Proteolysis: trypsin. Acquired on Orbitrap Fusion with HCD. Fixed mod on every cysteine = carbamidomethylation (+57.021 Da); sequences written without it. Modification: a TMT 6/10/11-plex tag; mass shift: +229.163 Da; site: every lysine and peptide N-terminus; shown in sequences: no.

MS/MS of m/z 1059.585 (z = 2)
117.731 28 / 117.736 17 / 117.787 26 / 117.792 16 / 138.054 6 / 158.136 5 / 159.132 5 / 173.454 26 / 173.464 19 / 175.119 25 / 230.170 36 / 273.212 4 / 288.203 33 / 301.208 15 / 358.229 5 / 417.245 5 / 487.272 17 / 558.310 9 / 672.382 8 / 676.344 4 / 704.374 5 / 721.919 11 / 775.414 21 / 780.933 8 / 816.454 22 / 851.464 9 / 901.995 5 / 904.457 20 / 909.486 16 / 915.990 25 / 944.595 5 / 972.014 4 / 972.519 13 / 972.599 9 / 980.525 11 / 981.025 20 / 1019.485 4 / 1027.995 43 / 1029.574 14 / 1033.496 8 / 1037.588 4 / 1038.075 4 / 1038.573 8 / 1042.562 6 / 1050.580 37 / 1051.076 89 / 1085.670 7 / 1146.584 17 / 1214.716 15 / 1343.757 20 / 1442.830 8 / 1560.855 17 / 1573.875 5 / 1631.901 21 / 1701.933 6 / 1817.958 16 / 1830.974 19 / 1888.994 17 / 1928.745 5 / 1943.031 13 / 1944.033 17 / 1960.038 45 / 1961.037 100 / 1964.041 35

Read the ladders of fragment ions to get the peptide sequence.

Neutral mass 2117.155 Da (precursor m/z 1059.585, 2+).

y ions in order from the C-terminus, measured from water plus a proton (19.018):
y1 175.119: +156.101 = R
y2 288.203: +113.084 = L/I
y3 417.245: +129.042 = E
y5 676.344: +259.099 = a gap (could be C(+57.02) + V, or M + Q, in either order)
y6 775.414: +99.070 = V
y7 904.457: +129.043 = E
y8 1033.496: +129.039 = E
y9 1146.584: +113.088 = L/I
y11 1560.855: +414.271 = a gap (could be G + K(+229.16), in either order)
y12 1631.901: +71.046 = A
y14 1817.958: +186.057 = a gap (could be A + D, or E + G, in either order)
Delta mass, final y ion to intact peptide (MH+): 300.20 = A with the terminal +229.16

The b series is read from the N-terminus and starts from a proton (1.007):
b1 301.208: +300.201 = A with the terminal +229.16
b2 358.229: +57.021 = G
b3 487.272: +129.043 = E
b4 558.310: +71.038 = A
b6 972.599: +414.289 = a gap (could be G + K(+229.16), in either order)
b7 1085.670: +113.071 = L/I
b8 1214.716: +129.046 = E
b9 1343.757: +129.041 = E
b10 1442.830: +99.073 = V
b11 1573.875: +131.045 = M
b12 1701.933: +128.058 = Q
b13 1830.974: +129.041 = E
Interval from the last b ion to the full peptide (MH+ less H2O): 269.18 = a gap (could be L/I + R, in either order)

The steps fix AGEA<gap 414.289>LEEVMQELR, where a mass stands for residues that they leave open. Leu and Ile weigh the same, so both are written L.

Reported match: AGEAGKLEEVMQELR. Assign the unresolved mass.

414.289 Da is GK[TMT6plex], whose residues add up to 414.279.
Whole peptide: calculated 2117.156 Da, measured 2117.155.

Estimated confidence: confident, 99%
Ion assignments:
y1	175.119
whole tag	230.170
a1	273.212
y2	288.203
b1	301.208
b2	358.229
y3	417.245
b3	487.272
b4	558.310
b9++	672.382
y5	676.344
b10++	721.919
y6	775.414
y11++	780.933
y12++	816.454
b12++	851.464
y7	904.457
y14++	909.486
b13++	915.990
a6	944.595
b14++	972.519
b6	972.599
y8	1033.496
precursor-H2O++	1050.580
precursor-NH3++	1051.076
b7	1085.670
y9	1146.584
b8	1214.716
b9	1343.757
b10	1442.830
y11	1560.855
b11	1573.875
y12	1631.901
b12	1701.933
y14	1817.958
b13	1830.974
b14	1944.033